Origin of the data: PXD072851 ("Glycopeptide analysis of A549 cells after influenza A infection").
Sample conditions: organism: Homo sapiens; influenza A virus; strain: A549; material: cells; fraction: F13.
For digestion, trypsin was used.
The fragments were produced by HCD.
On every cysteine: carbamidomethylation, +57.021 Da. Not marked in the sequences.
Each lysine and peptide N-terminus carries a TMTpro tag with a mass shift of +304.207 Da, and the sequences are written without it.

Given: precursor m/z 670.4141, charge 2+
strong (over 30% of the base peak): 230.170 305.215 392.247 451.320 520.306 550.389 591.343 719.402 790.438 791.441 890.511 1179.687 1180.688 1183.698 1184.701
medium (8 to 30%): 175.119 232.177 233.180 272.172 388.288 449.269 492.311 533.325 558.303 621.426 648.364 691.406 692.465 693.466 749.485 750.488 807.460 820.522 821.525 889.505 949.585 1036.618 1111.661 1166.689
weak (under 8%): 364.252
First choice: SGAAGAAVK
Certainty: almost certain
Other candidates: none close
Modified residues: only the fixed ones; Mass error: +1.5 ppm; Explained intensity: 46%; Cleavages seen: 8 of 8; Source protein: Nucleoprotein (NP, A0A3G2CFP0); Species: Influenza A; Residues whose order the peaks leave open: none
Peak annotations: 451.320 = y1, 790.438 = b7, 719.402 = b6, 305.215 = tag ion, 520.306 = b3, 550.389 = y2, 392.247 = b1, 591.343 = b4, 621.426 = y3, 648.364 = b5, 889.505 = b8, 749.485 = y5, 492.311 = a3, 449.269 = b2, 820.522 = y6, 691.406 = a6, 692.465 = y4, 364.252 = a1